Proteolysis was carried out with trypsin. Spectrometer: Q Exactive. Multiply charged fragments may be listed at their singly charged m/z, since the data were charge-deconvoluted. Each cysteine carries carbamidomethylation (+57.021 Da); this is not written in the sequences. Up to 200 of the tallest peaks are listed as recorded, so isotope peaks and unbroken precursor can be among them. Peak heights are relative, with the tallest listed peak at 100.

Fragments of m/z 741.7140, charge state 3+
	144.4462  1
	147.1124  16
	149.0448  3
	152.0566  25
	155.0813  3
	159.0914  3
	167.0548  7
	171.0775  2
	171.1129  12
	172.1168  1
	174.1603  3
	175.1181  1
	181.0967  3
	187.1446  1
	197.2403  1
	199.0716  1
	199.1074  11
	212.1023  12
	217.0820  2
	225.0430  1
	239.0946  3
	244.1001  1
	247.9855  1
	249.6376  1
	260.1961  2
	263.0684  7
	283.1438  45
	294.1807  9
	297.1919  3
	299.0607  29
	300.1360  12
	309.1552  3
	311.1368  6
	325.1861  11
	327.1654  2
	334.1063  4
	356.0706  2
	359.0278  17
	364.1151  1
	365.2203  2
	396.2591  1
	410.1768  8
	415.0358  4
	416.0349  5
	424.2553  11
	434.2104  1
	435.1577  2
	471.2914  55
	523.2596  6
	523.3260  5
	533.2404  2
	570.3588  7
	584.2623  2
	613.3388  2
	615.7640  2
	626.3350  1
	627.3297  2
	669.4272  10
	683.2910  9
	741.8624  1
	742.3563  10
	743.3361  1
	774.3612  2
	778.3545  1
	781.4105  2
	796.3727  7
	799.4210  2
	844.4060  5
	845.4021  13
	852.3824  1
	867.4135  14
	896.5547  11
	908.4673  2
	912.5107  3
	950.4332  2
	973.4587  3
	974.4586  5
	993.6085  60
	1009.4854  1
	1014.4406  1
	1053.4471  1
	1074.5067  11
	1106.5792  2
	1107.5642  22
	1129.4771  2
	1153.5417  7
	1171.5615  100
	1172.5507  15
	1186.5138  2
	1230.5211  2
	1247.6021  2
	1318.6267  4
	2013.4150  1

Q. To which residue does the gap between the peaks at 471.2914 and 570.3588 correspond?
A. For a gap of 99.0674, the match is valine (V), with residue mass 99.0684.

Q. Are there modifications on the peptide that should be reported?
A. Yes: oxidation on M9.

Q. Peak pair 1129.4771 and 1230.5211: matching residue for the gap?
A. The gap amounts to 101.0440; the matching residue is threonine (T) at residue mass 101.0477.

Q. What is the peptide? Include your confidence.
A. ASHNICLAM[Oxidation]DTPGGLVVPNIK (confidence 0.99)

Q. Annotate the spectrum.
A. {"993.6085": "y10", "471.2914": "y4", "147.1124": "y1", "867.4135": "b8", "212.1023": "int PGG", "325.1861": "int PNI", "896.5547": "y9", "424.2553": "int VPNI", "669.4272": "y6", "683.2910": "b6", "410.1768": "b4", "796.3727": "b7", "570.3588": "y5", "523.2596": "b5", "523.3260": "int PGGLVV", "334.1063": "int AM[Oxidation]D", "973.4587": "b19-H2O++", "615.7640": "b11++", "260.1961": "y2", "1129.4771": "b10", "1230.5211": "b11", "1014.4406": "b9", "434.2104": "b8++", "364.1151": "int M[Oxidation]DT"}

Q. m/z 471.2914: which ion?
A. m/z 471.2914 is y4: the last 4 residues (PNIK), charge 1+.

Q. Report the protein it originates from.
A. Lipoamide acyltransferase component of branched-chain alpha-keto acid dehydrogenase complex, mitochondrial (dbt-1, Q23571), residues 306 to 326.